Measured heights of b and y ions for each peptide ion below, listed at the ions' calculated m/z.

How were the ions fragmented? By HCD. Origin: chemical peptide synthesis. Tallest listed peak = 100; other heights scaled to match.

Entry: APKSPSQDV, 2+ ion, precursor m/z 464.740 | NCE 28
857.436 = 25 = y8 / 811.394 = 49 = b8
760.384 = 42 = y7 / 696.367 = 45 = b7
632.289 = 14 = y6 / 568.309 = 19 = b6
545.257 = 14 = y5 / 481.277 = 4 = b5
448.204 = 2 = y4 / 429.222 = 100 = y8^2
406.201 = 56 = b8^2 / 384.224 = 18 = b4
361.172 = 5 = y3 / 348.687 = 8 = b7^2
297.192 = 14 = b3 / 284.658 = 4 = b6^2
241.142 = 1 = b5^2 / 233.113 = 69 = y2
169.097 = 20 = b2 / 118.086 = 31 = y1

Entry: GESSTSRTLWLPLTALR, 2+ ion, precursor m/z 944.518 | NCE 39
1600.833 = 6 = b15 / 1428.748 = 4 = b13
1218.611 = 58 = b11 / 1183.720 = 38 = y10
1105.527 = 43 = b10 / 1082.672 = 30 = y9
969.588 = 47 = y8 / 919.448 = 28 = b9
851.486 = 39 = y15^2 / 807.970 = 4 = y14^2
806.364 = 7 = b8 / 783.509 = 41 = y7
764.454 = 6 = y13^2 / 713.930 = 6 = y12^2
705.316 = 13 = b7 / 670.425 = 82 = y6
670.414 = 82 = y11^2 / 658.336 = 7 = b12^2
609.809 = 9 = b11^2 / 553.267 = 5 = b10^2
460.288 = 7 = y4 / 359.240 = 13 = y3
288.203 = 13 = y2 / 274.103 = 12 = b3
187.071 = 27 = b2 / 175.119 = 100 = y1

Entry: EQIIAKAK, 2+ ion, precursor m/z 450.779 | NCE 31
754.446 = 6 = b7 / 643.450 = 77 = y6
555.314 = 3 = b5 / 530.366 = 100 = y5
417.282 = 99 = y4 / 386.258 = 2 = y7^2
371.193 = 12 = b3 / 346.245 = 32 = y3
322.229 = 7 = y6^2 / 265.687 = 4 = y5^2
258.108 = 55 = b2 / 218.150 = 44 = y2
147.113 = 28 = y1

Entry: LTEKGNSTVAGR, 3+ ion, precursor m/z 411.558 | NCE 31
889.485 = 8 = y9 / 831.421 = 3 = b8
761.390 = 46 = y8 / 730.373 = 7 = b7
704.369 = 7 = y7 / 643.341 = 5 = b6
590.326 = 14 = y6 / 560.291 = 42 = y11^2
509.767 = 20 = y10^2 / 503.294 = 20 = y5
501.267 = 8 = b10^2 / 445.246 = 42 = y9^2
416.214 = 4 = b8^2 / 402.246 = 76 = y4
303.178 = 100 = y3 / 232.140 = 19 = y2
215.139 = 15 = b2 / 201.627 = 2 = y4^2
175.119 = 15 = y1

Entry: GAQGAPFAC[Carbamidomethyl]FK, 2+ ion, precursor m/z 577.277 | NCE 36
897.429 = 28 = y8 / 840.407 = 10 = y7
769.370 = 100 = y6 / 672.317 = 23 = y5
525.249 = 40 = y4 / 454.212 = 39 = y3
385.189 = 31 = y6^2 / 385.183 = 31 = b5
314.146 = 12 = b4 / 294.181 = 20 = y2
257.124 = 30 = b3 / 147.113 = 9 = y1
129.066 = 33 = b2

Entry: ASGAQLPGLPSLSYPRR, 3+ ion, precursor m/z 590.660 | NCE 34
1242.695 = 2 = y11 / 975.537 = 7 = y8
878.484 = 9 = y7 / 849.968 = 3 = y16^2
806.452 = 8 = y15^2 / 777.941 = 3 = y14^2
742.423 = 9 = y13^2 / 678.393 = 16 = y12^2
621.851 = 100 = y11^2 / 591.336 = 57 = y4
573.325 = 7 = y10^2 / 544.814 = 2 = y9^2
528.278 = 3 = b6 / 488.272 = 16 = y8^2
439.746 = 2 = y7^2 / 415.194 = 4 = b5
287.135 = 5 = b4 / 216.098 = 8 = b3
175.119 = 11 = y1 / 159.076 = 4 = b2

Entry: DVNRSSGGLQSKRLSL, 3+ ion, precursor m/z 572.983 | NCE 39
1014.496 = 2 = b10 / 1001.610 = 2 = y9
886.438 = 25 = b9 / 831.505 = 37 = y7
793.424 = 3 = b15^2 / 773.354 = 100 = b8
751.924 = 12 = y14^2 / 716.332 = 7 = b7
703.446 = 73 = y6 / 693.366 = 6 = b13^2
659.311 = 5 = b6 / 616.852 = 1 = y12^2
616.414 = 20 = y5 / 572.279 = 2 = b5
501.309 = 2 = y9^2 / 488.319 = 12 = y4
485.247 = 8 = b4 / 472.798 = 1 = y8^2
443.723 = 1 = b9^2 / 416.256 = 2 = y7^2
387.180 = 3 = b8^2 / 358.670 = 1 = b7^2
352.227 = 5 = y6^2 / 329.146 = 1 = b3
308.711 = 1 = y5^2 / 219.134 = 9 = y2
215.103 = 7 = b2 / 132.102 = 12 = y1

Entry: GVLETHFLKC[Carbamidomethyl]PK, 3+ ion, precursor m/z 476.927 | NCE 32
1030.550 = 6 = y8 / 929.503 = 7 = y7
792.444 = 26 = y6 / 645.375 = 16 = y5
636.842 = 100 = y10^2 / 580.300 = 34 = y9^2
532.291 = 10 = y4 / 515.779 = 41 = y8^2
500.271 = 1 = b5 / 465.255 = 28 = y7^2
404.196 = 15 = y3 / 399.224 = 1 = b4
396.725 = 2 = y6^2 / 270.181 = 2 = b3
244.166 = 23 = y2 / 157.097 = 20 = b2
147.113 = 4 = y1